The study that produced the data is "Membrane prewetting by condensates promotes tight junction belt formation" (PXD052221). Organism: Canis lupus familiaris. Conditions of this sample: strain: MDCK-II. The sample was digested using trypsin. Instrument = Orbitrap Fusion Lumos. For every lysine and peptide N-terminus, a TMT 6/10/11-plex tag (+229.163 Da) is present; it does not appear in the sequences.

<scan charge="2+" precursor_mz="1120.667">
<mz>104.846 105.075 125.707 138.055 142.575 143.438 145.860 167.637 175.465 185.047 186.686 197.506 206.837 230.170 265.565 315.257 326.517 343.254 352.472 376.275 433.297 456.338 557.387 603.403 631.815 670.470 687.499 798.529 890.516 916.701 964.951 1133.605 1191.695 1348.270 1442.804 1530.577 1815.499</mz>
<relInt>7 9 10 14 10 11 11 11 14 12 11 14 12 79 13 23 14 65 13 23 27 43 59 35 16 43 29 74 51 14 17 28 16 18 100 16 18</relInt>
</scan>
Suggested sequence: IITLQPLVQDSAEGLGK
Confidence in the match: confident
Runners-up: none
Modified residues: only the fixed ones; Chemical formula: C95[13C]8H176N22[15N]2O30; Calculated monoisotopic mass: 2239.3193 Da; Intensity explained: 66%; Backbone bonds with an ion: 10 of 16; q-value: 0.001; Taxon: Canis lupus; Observed mass: 2239.319 Da; Order not fixed by the main ion series: P6-V8, Q9-D10, S11-E13, G14-L15
Peak assignments:
- intact tag, 230.17
- a1, 315.26
- b1, 343.25
- y1, 376.28
- y2, 433.30
- b2, 456.34
- b3, 557.39
- y4, 603.40
- b4, 670.47
- b5, 798.53
- y7, 890.52
- y9, 1133.61
- y12, 1442.80